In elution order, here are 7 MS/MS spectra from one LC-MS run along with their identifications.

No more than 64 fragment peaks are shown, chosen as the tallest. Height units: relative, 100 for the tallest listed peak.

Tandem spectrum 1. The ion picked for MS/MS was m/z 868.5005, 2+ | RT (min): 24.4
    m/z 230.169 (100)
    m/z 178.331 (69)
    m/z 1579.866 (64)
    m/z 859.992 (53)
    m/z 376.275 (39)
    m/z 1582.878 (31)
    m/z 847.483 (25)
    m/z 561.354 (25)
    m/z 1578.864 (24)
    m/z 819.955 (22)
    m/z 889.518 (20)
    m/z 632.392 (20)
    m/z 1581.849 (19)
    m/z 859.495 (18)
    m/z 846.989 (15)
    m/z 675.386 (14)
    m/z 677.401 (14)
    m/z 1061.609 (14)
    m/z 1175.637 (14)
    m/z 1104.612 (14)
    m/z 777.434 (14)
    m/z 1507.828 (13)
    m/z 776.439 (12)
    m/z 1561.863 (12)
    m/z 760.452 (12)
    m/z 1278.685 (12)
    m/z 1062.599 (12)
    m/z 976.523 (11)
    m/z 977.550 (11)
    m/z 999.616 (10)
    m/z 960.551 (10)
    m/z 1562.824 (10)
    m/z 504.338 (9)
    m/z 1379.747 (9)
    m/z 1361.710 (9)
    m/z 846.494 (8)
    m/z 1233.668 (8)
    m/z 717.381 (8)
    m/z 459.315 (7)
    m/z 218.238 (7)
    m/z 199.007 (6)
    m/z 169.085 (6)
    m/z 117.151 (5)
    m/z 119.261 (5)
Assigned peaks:
230.169 → cleaved tag
376.275 → y1
459.315 → b2
504.338 → y2
561.354 → y3
632.392 → y4
675.386 → b4
760.452 → y5
776.439 → b5
847.483 → y6
859.495 → p-H2O++
859.992 → p-NH3++
889.518 → b6
960.551 → y7
1061.609 → y8
1104.612 → b8
1175.637 → b9
1361.710 → y11-NH3
Assignment: K[TMT6plex]TSETLSQAGQK[TMT6plex]
Estimated confidence: probable, 90%
Lower-ranked matches: [TMT6plex]-KTSETLSQAGQK[TMT6plex] [outside chance, 10%]
The site of the modification is ambiguous.
Error: -1.0 ppm
Cleavages seen: 9 of 11
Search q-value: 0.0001
Stretches of unproven order: K1-T2, S3-E4

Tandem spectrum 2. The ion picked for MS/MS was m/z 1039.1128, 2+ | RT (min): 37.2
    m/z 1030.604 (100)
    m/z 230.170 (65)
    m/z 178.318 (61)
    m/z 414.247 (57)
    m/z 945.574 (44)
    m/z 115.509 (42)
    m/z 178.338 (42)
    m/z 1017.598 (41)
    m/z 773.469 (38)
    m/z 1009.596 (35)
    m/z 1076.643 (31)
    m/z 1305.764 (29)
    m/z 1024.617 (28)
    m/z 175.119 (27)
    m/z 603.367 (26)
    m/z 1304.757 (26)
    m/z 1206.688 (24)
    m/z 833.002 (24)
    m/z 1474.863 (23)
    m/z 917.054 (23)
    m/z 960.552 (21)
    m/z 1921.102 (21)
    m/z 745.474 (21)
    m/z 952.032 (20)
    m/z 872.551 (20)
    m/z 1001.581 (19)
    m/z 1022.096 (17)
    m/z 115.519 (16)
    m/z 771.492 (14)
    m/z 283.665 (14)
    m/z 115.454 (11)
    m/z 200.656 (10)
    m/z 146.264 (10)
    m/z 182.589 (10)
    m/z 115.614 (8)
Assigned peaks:
175.119 → y1
230.170 → cleaved tag
414.247 → y4
603.367 → b4
745.474 → a6
771.492 → y5
773.469 → b6
872.551 → b7
1001.581 → b8
1030.604 → p-NH3++
1076.643 → y8
1304.757 → y10
1305.764 → y10 M+1
1474.863 → y12
Assignment: STGK[TMT6plex]GIVEFASK[TMT6plex]PAAR
Estimated confidence: probable, 90%
Error: +0.6 ppm
Cleavages seen: 7 of 15
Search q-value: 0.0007
Stretches of unproven order: S1-K4, G5-I6, F9-S11, P13-A15

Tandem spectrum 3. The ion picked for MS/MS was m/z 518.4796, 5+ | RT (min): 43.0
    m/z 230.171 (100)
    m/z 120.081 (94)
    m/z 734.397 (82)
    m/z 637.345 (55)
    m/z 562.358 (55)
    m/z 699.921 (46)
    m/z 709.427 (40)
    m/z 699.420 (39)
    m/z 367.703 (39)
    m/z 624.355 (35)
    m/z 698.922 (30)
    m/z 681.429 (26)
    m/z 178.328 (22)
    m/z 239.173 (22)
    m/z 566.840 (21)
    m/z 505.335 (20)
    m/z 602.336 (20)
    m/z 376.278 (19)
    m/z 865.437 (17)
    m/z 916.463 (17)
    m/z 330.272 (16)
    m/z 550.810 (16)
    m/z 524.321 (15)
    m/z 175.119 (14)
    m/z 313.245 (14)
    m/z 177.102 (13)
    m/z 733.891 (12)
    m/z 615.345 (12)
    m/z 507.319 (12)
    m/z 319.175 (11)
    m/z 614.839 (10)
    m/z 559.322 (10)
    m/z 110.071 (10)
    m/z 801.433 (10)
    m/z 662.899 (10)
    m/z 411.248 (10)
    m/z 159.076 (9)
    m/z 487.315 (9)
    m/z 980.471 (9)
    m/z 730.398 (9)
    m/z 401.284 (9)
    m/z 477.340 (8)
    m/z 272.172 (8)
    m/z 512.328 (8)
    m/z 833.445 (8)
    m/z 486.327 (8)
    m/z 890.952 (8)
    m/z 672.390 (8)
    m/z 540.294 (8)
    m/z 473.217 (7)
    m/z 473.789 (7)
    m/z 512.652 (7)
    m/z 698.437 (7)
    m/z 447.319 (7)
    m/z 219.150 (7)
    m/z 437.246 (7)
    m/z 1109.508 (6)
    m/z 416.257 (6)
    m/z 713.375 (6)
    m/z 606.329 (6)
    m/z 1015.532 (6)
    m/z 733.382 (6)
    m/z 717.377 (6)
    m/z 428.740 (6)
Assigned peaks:
110.071 → imm. H
120.081 → imm. F
175.119 → y1
230.171 → cleaved tag
319.175 → y5++
330.272 → a1
367.703 → y6++
411.248 → y3
477.340 → a2
486.327 → int(QK[TMT6plex])
505.335 → b2
540.294 → y4
562.358 → b3
602.336 → int(K[TMT6plex]ED)
637.345 → y5
672.390 → int(DAQK[TMT6plex])
681.429 → a4
709.427 → b4
717.377 → y6-NH3
730.398 → int(QK[TMT6plex]ED)
733.382 → int(K[TMT6plex]EDM)
733.891 → y10++
734.397 → y6
833.445 → y12++
865.437 → y7
890.952 → y13++
980.471 → y8
1109.508 → y9
Assignment: K[TMT6plex]FGFVDAQK[TMT6plex]EDMPPEHVR
Estimated confidence: secure, 99%
Error: -0.3 ppm
Cleavages seen: 14 of 17
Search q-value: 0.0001
Stretches of unproven order: K1-F2, A7-Q8, H16-V17

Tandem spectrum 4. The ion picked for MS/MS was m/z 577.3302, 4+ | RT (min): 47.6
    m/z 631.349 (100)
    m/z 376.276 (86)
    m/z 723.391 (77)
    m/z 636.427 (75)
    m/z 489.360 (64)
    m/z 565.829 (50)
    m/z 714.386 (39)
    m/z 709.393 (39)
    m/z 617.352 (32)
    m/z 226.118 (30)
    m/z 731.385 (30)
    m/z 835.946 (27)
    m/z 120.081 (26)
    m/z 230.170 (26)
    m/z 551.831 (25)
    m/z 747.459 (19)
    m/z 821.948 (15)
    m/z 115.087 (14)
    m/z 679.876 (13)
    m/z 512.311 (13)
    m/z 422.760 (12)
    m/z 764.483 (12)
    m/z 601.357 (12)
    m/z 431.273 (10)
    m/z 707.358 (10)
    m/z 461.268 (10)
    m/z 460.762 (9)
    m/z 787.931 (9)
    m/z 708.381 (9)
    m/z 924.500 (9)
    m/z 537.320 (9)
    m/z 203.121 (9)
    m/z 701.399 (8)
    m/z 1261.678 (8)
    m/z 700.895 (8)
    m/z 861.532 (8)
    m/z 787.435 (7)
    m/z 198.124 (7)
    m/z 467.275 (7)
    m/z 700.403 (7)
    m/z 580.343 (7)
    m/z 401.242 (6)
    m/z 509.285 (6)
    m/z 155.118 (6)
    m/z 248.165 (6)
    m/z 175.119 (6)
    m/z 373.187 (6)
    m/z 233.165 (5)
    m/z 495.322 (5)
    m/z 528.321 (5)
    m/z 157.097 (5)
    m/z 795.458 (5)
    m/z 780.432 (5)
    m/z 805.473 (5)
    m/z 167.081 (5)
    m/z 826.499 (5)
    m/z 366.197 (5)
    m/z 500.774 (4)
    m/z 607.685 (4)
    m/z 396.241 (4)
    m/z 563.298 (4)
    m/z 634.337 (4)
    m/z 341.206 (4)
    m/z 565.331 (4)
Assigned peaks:
120.081 → imm. F
198.124 → int(PQ-CO)
226.118 → int(PQ)
230.170 → cleaved tag
373.187 → int(PQF)
376.276 → y1
396.241 → b4++
422.760 → y5-NH3++
431.273 → y5++
460.762 → b5++
489.360 → y2
500.774 → b6-NH3++
509.285 → b6++
565.829 → b7++
631.349 → b8++
636.427 → y3
679.876 → b9++
714.386 → b10-H2O++
723.391 → b10++
747.459 → y4-NH3
764.483 → y4
835.946 → b12++
861.532 → y5
Assignment: YK[TMT6plex]NREPLMPSPQFIK[TMT6plex]
Estimated confidence: secure, 99%
Error: -4.6 ppm
Cleavages seen: 11 of 14
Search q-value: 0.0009
Stretches of unproven order: Y1-R4

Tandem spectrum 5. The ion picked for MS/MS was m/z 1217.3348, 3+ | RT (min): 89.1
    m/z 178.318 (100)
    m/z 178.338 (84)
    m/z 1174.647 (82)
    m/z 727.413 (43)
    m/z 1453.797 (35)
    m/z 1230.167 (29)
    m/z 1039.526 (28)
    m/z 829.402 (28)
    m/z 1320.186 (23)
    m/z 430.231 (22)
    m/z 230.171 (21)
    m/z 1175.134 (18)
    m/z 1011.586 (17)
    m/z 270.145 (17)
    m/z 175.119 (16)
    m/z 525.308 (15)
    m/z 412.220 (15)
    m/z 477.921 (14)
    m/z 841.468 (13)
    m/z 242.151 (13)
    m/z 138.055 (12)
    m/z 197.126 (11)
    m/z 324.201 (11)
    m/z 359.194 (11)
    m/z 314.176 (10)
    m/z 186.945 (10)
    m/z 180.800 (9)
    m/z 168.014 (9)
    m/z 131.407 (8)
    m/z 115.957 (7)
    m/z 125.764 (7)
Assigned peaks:
175.119 → y1
230.171 → cleaved tag
242.151 → int(LQ)
270.145 → b3-H2O
359.194 → b4
412.220 → b5-H2O
430.231 → b5
525.308 → b6-H2O
727.413 → y10++
829.402 → y6
841.468 → y12++
1011.586 → b10
1039.526 → y8
1174.647 → b11
1230.167 → y20-NH3++
1453.797 → y10
Assignment: STVAALLQNLYQPTGGQLLLDGK[TMT6plex]PLPQYEHR
Estimated confidence: probable, 90%
Error: -0.1 ppm
Cleavages seen: 9 of 30
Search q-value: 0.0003
Stretches of unproven order: S1-A4, L6-L10, Q12-L19, L20-D21, G22-K23, P24-L25, P26-H30

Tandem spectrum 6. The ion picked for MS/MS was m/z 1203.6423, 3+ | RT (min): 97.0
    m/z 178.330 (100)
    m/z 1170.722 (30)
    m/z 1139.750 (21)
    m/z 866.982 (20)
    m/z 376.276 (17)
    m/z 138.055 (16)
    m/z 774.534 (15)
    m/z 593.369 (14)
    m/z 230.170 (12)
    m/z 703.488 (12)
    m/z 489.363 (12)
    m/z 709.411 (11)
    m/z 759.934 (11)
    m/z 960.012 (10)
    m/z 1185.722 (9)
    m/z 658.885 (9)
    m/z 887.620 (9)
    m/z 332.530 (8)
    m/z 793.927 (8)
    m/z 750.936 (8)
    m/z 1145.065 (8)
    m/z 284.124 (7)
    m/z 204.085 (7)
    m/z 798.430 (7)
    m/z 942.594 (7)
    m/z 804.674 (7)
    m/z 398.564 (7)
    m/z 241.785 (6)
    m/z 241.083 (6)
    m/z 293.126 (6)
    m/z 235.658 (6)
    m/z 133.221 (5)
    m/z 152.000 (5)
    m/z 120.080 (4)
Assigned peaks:
230.170 → cleaved tag
284.124 → int(PAD)
376.276 → y1
489.363 → y2
593.369 → b6++
658.885 → b7++
703.488 → y4
709.411 → b8++
750.936 → b9-H2O++
759.934 → b9++
774.534 → y5
866.982 → b11++
887.620 → y6
960.012 → b13++
1145.065 → b17-H2O++
1170.722 → y9
1185.722 → b6
Assignment: [TMT6plex]-LK[TMT6plex]LEQDMTTVDEGDEGSMPADIATLLK[TMT6plex] picked at isotope +1
Estimated confidence: probable, 90%
Cleavages seen: 12 of 26
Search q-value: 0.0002
Stretches of unproven order: L1-D6, V10-D11, E12-G13, D14-M18, P19-D21, T24-L25

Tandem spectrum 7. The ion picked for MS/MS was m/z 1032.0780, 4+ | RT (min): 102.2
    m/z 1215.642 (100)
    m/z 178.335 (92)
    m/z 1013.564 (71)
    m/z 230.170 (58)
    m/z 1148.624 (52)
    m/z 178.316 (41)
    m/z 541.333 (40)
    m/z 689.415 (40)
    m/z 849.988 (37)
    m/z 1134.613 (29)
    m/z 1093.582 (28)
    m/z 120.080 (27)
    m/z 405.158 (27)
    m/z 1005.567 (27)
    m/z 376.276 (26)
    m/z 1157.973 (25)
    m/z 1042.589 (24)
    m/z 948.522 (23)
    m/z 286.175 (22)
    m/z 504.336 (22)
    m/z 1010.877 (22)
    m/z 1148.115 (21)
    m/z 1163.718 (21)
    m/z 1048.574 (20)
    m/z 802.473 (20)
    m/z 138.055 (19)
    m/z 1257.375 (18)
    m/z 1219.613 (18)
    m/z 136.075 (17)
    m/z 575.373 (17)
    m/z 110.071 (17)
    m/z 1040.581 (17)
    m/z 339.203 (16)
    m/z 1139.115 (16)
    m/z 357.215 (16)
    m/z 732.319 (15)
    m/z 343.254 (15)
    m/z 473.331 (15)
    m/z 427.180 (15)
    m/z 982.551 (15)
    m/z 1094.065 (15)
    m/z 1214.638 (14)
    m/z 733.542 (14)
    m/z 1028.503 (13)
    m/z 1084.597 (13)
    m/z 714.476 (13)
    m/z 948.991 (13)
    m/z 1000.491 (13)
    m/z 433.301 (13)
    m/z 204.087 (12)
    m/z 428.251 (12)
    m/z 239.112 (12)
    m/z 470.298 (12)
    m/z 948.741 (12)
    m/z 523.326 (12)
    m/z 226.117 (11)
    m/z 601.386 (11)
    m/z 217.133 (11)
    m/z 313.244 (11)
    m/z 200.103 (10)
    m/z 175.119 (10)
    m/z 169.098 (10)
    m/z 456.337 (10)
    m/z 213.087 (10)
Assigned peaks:
120.080 → imm. F
136.075 → imm. Y
230.170 → cleaved tag
286.175 → b3
339.203 → b4-H2O
357.215 → b4
376.276 → y1
405.158 → int(PFC[Carbamidomethyl])
470.298 → b5
523.326 → b6-H2O
541.333 → b6
601.386 → int(GSK[TMT6plex]V)
732.319 → int(PFC[Carbamidomethyl]PMV)
733.542 → y2
849.988 → y11++
982.551 → b10
1010.877 → y21+++
1013.564 → y14++
1048.574 → y22+++
1084.597 → y15-H2O++
1093.582 → y15++
1157.973 → y25+++
1163.718 → y6
1215.642 → y17++
Assignment: TALALAIAQELGSK[TMT6plex]VPFC[Carbamidomethyl]PMVGSEVYSTEIK[TMT6plex]K[TMT6plex]
Estimated confidence: probable, 90%
Error: -1.1 ppm
Cleavages seen: 14 of 31
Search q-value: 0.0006
Stretches of unproven order: T1-L3, A8-E10, G12-V15, P16-F17, P19-V21, G22-Y26, S27-I30

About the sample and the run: Species of origin: Homo sapiens. Recorded for this sample: material: cultured cells. Proteins were proteolysed with trypsin. Instrument and fragmentation method: Orbitrap Fusion Lumos, HCD.